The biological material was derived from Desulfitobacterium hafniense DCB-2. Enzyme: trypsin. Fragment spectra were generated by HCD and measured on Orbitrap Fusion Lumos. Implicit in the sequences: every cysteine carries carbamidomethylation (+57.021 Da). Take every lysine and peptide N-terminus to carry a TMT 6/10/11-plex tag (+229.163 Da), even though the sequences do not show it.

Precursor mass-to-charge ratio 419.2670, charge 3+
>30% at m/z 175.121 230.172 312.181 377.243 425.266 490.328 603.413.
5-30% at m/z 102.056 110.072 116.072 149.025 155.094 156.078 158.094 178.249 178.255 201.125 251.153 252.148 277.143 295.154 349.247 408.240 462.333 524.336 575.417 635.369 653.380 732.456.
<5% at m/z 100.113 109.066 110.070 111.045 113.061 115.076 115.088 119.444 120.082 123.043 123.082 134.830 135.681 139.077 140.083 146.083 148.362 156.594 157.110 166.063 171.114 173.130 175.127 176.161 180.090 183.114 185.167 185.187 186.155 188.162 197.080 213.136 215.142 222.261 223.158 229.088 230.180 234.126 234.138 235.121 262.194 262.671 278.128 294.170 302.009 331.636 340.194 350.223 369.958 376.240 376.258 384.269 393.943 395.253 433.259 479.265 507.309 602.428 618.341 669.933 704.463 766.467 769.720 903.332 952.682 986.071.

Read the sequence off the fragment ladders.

The 3+ precursor at m/z 419.2670 corresponds to a neutral mass of 1254.779 Da.

Reading the y ions from the C-terminus, with water plus a proton (19.018) as the start:
y1 175.121: +156.103 = R
y2 312.181: +137.060 = H
y3 425.266: +113.085 = L/I
y4 524.336: +99.070 = V
y5 653.380: +129.044 = E
y6 766.467: +113.087 = L/I
From the last y ion up to MH+: 489.32 = a gap consistent with F + L/I, after taking off the terminal +229.16

Here is the b series, read from the N-terminus and starting from a proton (1.007):
b1 377.243: +376.236 = F with the terminal +229.16
b2 490.328: +113.085 = L/I
b3 603.413: +113.085 = L/I
b4 732.456: +129.043 = E

This spectrum was matched to FLIEVIHR, which has a computed mass of 1254.765 Da. The steps do not tell L from I, so the letters chosen there are not shown by the ladders.

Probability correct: 0.99
Identified fragments: 102.06: imm E | 110.07: imm H | 120.08: imm F | 156.59: y2++ | 157.11: y1-H2O | 158.09: y1-NH3 | 175.12: y1 | 213.14: y3++ | 223.16: int. IH-CO | 230.17: intact tag | 251.15: int. IH | 262.67: y4++ | 294.17: y2-H2O | 295.15: y2-NH3 | 312.18: y2 | 349.25: a1 | 350.22: int. VIH | 377.24: b1 | 408.24: y3-NH3 | 425.27: y3 | 462.33: a2 | 479.27: int. EVIH | 490.33: b2 | 507.31: y4-NH3 | 524.34: y4 | 575.42: a3 | 603.41: b3 | 635.37: y5-H2O | 653.38: y5 | 704.46: a4 | 732.46: b4 | 766.47: y6